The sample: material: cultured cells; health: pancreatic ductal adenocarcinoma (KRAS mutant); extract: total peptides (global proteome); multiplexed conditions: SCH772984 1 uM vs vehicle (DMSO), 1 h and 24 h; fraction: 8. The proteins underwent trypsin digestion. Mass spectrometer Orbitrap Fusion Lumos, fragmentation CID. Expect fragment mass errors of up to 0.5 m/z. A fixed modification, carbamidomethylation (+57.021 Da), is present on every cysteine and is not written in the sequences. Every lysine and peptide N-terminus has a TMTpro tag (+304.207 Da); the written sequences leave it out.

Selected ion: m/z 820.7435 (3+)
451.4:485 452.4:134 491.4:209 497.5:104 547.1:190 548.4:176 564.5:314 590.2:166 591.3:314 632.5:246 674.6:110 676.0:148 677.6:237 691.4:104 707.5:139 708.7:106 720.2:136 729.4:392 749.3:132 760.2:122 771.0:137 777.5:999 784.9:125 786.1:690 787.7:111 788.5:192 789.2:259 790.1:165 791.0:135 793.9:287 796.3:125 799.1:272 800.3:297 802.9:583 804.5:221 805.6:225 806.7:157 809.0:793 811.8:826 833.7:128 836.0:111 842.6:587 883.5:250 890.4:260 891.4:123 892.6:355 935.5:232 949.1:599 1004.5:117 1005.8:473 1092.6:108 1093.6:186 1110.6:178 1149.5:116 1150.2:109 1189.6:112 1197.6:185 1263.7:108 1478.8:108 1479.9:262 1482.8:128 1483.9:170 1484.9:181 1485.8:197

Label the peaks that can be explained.
591.3 (y5+), 632.5 (y10++), 676.0 (y11++), 729.4 (b10++), 777.5 (y6+), 786.1 (b11++), 833.7 (b12-H2O++), 842.6 (b12++), 890.4 (y7+), 935.5 (b13++), 1092.6 (b7-H2O+), 1110.6 (b7+), 1197.6 (b8+), 1263.7 (y10+), 1479.9 (y12+)

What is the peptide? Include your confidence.
1. M(+15.99)LNSNTESPYLIWNNSTR (99%)

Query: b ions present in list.
b7, b8, b10, b11, b12 and b13.

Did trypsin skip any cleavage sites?
There are none.